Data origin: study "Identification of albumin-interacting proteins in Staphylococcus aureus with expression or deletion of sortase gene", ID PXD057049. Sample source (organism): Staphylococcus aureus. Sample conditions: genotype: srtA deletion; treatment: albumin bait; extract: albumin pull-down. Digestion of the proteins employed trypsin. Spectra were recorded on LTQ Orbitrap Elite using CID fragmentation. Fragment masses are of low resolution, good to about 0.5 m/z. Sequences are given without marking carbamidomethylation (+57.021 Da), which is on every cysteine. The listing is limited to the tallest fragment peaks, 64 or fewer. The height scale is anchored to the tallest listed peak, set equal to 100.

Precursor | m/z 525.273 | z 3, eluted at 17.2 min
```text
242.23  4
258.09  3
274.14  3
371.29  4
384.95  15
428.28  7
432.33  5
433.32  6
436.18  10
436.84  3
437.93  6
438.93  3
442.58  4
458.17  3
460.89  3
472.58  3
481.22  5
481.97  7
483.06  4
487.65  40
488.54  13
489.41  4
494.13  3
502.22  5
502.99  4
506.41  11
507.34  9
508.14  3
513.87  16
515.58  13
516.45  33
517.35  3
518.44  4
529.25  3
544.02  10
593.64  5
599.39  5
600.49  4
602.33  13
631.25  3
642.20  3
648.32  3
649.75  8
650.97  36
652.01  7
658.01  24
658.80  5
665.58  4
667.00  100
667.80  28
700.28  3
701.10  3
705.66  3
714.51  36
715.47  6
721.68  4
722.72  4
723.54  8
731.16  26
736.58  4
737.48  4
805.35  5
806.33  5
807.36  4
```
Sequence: not identified